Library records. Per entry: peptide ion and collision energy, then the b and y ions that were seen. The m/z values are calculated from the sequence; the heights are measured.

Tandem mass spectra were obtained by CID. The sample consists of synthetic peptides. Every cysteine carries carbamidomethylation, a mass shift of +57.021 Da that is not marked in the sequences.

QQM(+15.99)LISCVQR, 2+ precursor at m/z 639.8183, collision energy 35
303.178	5	y2
402.246	5	y3
438.242	5	y7++
511.760	5	y8++
517.244	5	b4
562.277	16	y4
649.309	100	y5
762.393	22	y6
875.477	8	y7
1022.512	5	y8

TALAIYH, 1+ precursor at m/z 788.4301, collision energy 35
286.176	11	b3
319.140	100	y2
357.213	36	b4
432.224	31	y3
470.297	48	b5
503.261	28	y4
616.345	29	y5
633.361	62	b6
687.382	2	y6

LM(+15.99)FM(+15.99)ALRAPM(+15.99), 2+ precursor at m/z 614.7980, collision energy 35
261.127	17	b2
263.106	51	y2
334.143	26	y3
408.195	8	b3
448.230	2	b7++
483.749	6	b8++
484.738	26	y8++
490.244	67	y4
532.275	16	b9++
555.231	10	b4
558.256	15	y9++
603.328	17	y5
626.268	10	b5
674.365	30	y6
739.352	32	b6
821.401	21	y7
895.453	43	b7
966.490	92	b8
968.469	100	y8